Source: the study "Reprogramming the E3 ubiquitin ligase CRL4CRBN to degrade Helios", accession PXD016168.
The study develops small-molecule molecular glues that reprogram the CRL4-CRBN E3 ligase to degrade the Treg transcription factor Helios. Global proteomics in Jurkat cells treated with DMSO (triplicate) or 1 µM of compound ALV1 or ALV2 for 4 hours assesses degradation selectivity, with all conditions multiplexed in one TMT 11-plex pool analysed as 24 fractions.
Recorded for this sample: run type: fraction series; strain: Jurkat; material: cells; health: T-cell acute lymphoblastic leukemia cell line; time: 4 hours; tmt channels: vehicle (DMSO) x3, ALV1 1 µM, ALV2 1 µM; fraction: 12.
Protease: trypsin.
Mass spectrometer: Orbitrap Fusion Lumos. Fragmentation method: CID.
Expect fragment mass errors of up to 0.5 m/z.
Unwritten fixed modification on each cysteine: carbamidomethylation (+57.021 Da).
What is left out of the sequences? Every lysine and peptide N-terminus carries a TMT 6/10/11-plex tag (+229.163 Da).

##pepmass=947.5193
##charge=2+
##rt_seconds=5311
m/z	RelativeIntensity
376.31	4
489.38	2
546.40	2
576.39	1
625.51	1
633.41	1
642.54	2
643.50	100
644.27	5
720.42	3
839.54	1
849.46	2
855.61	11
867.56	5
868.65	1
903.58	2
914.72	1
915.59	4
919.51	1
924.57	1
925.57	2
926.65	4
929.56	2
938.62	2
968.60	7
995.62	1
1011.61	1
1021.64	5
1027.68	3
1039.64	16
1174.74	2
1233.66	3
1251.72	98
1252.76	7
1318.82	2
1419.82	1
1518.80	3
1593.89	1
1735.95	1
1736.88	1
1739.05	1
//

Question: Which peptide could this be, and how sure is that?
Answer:
- ASSTGSFTAPDPGLK, 99%

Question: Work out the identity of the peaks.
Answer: 376.31 = y1 | 643.50 = y4 | 855.61 = y6 | 926.65 = y7 | 1027.68 = y8 | 576.39 = b4 | 633.41 = b5 | 720.42 = b6 | 867.56 = b7 | 968.60 = b8 | 1039.64 = b9 | 1251.72 = b11 | 1518.80 = b14 | 625.51 = y4-H2O | 1021.64 = b9-H2O | 1233.66 = b11-H2O | 938.62 = precursor-H2O²⁺ | 868.65 = b7 isotope | 1252.76 = b11 isotope

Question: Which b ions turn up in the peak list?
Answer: b4, b5, b6, b7, b8, b9, b11 and b14.

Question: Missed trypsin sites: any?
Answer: It has none.

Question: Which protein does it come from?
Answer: SURP and G-patch domain-containing protein 1 (SUGP1, Q8IWZ8), residues 321 to 335.

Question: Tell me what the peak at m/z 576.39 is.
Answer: mz=576.39; ion=b4; description=the first 4 residues (ASST), charge 1+